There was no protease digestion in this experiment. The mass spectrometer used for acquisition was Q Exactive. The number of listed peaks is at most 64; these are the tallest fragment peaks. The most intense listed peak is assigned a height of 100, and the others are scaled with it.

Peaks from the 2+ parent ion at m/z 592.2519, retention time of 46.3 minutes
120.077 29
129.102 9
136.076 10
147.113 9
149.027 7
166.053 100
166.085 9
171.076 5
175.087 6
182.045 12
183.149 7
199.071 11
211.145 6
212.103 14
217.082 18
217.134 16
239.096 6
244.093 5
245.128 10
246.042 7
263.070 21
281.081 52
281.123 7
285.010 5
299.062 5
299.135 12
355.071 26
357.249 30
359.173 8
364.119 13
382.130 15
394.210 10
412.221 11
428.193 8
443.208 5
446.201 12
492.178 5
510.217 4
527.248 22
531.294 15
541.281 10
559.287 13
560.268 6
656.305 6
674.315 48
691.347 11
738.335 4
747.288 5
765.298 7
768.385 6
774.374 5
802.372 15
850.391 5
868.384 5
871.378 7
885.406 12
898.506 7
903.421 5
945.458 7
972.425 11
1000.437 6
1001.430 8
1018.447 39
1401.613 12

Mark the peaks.
- y1+ +M[+15.9949], 166.053
- y2+ +D, 281.081
- y3+ +T, 382.130
- b2+ +FP, 245.128
- b3+ +N, 359.173
- b4+ +S, 446.201
- b5+ +L, 559.287
- b6+ +D, 674.315
- b7+ +Q, 802.372
- b8+ +T, 903.421
- b9+ +D, 1018.447
- y2-CH4SO+, 217.082
- y2-H2O+, 263.070
- y3-H2O+, 364.119
- y4-H2O+, 492.178
- y9-CH4SO+, 972.425
- b4-H2O+, 428.193
- b5-H2O+, 541.281
- b6-H2O+, 656.305
- b8-H2O+, 885.406
- b9-H2O+, 1000.437
- b9-NH3+, 1001.430
- a2+, 217.134
- a5+, 531.294
- a7+, 774.374
- internal PN, 212.103
- internal DQ, 244.093
- internal PNS-H2O, 281.123
- internal PNS, 299.135
- internal PNSL, 412.221
- internal PNSLD, 527.248

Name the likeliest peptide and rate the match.
  FPNSLDQTDM[+15.9949], 90%
  PFNSLDQTDM[+15.9949], 10%
Two adjacent residues could be the other way round.